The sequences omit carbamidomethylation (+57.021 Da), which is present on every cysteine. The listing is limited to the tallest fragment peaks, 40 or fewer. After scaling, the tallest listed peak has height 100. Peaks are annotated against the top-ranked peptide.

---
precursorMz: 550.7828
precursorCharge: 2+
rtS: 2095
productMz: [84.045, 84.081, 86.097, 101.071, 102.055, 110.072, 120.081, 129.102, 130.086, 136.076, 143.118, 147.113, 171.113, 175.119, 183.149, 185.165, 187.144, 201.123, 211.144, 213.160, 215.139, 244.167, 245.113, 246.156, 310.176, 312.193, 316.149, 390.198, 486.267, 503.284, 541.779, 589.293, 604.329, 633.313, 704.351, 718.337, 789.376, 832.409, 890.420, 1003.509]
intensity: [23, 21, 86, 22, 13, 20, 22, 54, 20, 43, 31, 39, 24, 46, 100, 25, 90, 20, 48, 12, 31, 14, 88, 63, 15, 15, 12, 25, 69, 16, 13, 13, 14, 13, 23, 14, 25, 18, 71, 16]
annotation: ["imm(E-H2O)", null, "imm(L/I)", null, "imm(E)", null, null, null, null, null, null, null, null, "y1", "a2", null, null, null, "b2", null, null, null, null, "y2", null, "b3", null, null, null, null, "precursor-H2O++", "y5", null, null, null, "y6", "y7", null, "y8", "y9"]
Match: PLTAEEVDAR
Confidence in the match: 0.99
Mods: none; Calculated monoisotopic mass: 1099.5510 Da; Share of listed intensity explained: 41%; Bonds covered: 7 of 9; Measured neutral mass: 1099.551 Da; Residues whose order the peaks leave open: E6-D8

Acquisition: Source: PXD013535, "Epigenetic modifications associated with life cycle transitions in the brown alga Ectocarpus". Organism(s): Ectocarpus siliculosus. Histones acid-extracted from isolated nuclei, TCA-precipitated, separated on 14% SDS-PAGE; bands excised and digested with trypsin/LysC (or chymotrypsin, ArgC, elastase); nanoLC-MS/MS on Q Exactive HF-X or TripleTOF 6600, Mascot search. Sample details: strain: Ec32; material: histones from isolated nuclei; extract: acid-extracted histones, SDS-PAGE gel band, protease digest. Digestion of the proteins employed trypsin. Fragmentation was carried out by HCD, with Q Exactive HF-X as the instrument.